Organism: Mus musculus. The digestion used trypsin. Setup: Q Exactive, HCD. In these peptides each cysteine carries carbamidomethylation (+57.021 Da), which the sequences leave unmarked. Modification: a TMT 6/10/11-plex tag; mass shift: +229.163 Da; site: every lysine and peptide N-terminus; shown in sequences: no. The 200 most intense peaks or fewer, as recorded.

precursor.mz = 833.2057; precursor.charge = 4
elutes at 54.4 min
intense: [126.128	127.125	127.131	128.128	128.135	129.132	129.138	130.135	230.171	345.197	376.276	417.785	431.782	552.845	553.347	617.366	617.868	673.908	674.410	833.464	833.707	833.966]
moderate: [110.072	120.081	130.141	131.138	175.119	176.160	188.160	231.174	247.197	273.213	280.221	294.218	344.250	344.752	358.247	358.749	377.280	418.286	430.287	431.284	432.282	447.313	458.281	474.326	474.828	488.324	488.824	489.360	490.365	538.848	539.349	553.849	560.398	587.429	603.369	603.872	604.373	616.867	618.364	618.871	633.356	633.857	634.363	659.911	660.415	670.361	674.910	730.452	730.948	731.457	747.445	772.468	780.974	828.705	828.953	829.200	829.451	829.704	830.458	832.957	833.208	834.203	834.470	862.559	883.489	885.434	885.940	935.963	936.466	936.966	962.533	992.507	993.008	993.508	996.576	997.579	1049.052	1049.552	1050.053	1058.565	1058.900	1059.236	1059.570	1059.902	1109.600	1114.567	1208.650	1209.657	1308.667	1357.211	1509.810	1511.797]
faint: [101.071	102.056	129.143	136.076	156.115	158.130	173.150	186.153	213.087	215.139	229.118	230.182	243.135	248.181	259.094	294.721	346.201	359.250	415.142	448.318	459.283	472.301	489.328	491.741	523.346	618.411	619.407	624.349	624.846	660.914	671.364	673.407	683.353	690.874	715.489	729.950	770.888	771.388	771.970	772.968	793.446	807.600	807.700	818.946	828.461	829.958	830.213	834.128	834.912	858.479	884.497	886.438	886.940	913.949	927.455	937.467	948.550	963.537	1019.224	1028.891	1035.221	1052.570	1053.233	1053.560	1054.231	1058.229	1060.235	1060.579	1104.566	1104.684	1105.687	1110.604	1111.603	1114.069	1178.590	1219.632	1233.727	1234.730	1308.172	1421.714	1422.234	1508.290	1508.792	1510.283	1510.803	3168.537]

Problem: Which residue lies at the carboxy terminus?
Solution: Lysine, written K.

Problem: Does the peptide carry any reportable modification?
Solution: No reportable modification.

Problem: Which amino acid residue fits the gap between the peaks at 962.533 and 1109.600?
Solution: The gap equals 147.067 and corresponds to phenylalanine (F), which has a residue mass of 147.068.

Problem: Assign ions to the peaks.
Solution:
immonium Q 101.071
immonium E 102.056
immonium F 120.081
reporter ion 126.128
reporter ion 127.125
reporter ion 127.131
reporter ion 128.128
reporter ion 128.135
reporter ion 129.132
reporter ion 129.138
reporter ion 129.143
reporter ion 130.135
reporter ion 130.141
reporter ion 131.138
int. LT 215.139
cleaved tag 230.171
cleaved tag 13C 231.174
int. LE 243.135
int. EE 259.094
b1++ 294.218
b1++ 13C 294.721
b2++ 358.247
b2++ 13C 358.749
b2++ 13C2 359.250
y1 376.276
y1 13C 377.280
b3++ 431.782
b3++ 13C 432.282
b4++ 488.324
b4++ 13C 488.824
b4++ 13C2 489.328
y2 489.360
y2 13C 490.365
b5++ 552.845
b5++ 13C 553.347
b5++ 13C2 553.849
b1 587.429
b6++ 617.366
b6++ 13C 617.868
b6++ 13C2 618.364
b6++ 13C3 618.871
y8-H2O++ 624.349
y8-NH3++ 624.846
y8++ 633.356
y8++ 13C 633.857
y8++ 13C2 634.363
b7++ 673.908
b7++ 13C 674.410
b7++ 13C2 674.910
y9++ 690.874
b2 715.489
b8++ 730.452
b8++ 13C 730.948
y4 747.445
y10++ 770.888
y10++ 13C 771.388
b9-H2O++ 771.970
b9-NH3++ 772.468
b9-NH3++ 13C 772.968
b9++ 780.974
precursor-H2O++++ 828.705
precursor-NH3++++ 828.953
precursor-NH3++++ 13C 829.200
precursor-NH3++++ 13C2 829.451
precursor-NH3++++ 13C3 829.704
precursor++++ 833.208
y11++ 834.912
y5-NH3 858.479
b3 862.559
y12++ 885.434
y12++ 13C 885.940
y12++ 13C2 886.438
y12++ 13C3 886.940
y13-NH3++ 927.455
y13++ 935.963
y13++ 13C 936.466
y13++ 13C2 936.966
y13++ 13C3 937.467
y6 962.533
y6 13C 963.537
y14++ 992.507
y14++ 13C 993.008
y14++ 13C2 993.508
y15++ 1049.052
y15++ 13C 1049.552
y15++ 13C2 1050.053
y16-H2O++ 1104.566
b5 1104.684
b5 13C 1105.687
y7 1109.600
precursor+++ 1110.604
b6 1233.727
b6 13C 1234.730
y19++ 1308.172
y19++ 13C 1308.667

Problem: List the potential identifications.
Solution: KQFLEELLTTQCDRFSQEEIK (0.99)

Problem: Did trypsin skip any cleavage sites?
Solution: Yes; the enzyme missed 2, after K1 and R14.

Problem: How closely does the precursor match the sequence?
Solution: The error is -0.3 ppm relative to the theoretical m/z of 833.2059.

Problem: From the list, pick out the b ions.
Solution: b1, b2, b3, b4, b5, b6, b7, b8 and b9.

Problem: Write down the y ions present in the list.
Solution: y1, y2, y4, y6, y7, y8, y9, y10, y11, y12, y13, y14, y15 and y19.